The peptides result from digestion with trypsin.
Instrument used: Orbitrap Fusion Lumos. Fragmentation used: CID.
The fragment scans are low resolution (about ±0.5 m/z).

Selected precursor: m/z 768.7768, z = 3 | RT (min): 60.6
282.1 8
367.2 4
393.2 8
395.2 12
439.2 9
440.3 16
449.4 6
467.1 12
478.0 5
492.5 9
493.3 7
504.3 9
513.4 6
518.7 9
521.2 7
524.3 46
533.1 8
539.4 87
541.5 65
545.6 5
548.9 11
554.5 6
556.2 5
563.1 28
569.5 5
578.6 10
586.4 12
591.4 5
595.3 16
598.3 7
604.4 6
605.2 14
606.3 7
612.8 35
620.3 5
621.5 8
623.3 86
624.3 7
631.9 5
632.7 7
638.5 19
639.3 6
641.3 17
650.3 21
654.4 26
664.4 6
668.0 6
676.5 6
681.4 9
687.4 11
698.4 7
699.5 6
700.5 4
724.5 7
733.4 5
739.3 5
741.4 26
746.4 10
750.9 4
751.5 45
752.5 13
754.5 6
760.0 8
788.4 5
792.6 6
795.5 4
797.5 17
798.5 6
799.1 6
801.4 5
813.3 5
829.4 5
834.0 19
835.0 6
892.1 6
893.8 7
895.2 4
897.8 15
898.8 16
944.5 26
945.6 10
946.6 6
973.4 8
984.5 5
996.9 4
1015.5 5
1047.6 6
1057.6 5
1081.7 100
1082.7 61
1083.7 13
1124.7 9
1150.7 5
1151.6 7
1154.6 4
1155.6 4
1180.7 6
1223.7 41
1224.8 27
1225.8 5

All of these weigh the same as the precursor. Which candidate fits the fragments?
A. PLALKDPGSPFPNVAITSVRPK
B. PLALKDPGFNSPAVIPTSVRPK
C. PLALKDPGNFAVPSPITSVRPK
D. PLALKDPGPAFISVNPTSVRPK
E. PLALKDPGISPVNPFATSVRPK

Candidate C, PLALKDPGNFAVPSPITSVRPK. How many b and y ions match? 13 for A, 13 for B, 21 for C, 13 for D and 11 for E.

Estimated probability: 99%
Peaks accounted for: 282.1 = b3, 395.2 = b4, 467.1 = y13³⁺, 524.3 = y15³⁺, 541.5 = y10²⁺, 563.1 = b11²⁺, 586.4 = y5, 612.8 = b12²⁺, 621.5 = b6-NH3, 638.5 = b6, 639.3 = b6 M+1, 687.4 = y6, 792.6 = b8, 834.0 = y16²⁺, 897.8 = y8, 1081.7 = y10, 1082.7 = y10 M+1, 1124.7 = b11, 1180.7 = y11, 1223.7 = b12, 1224.8 = b12 M+1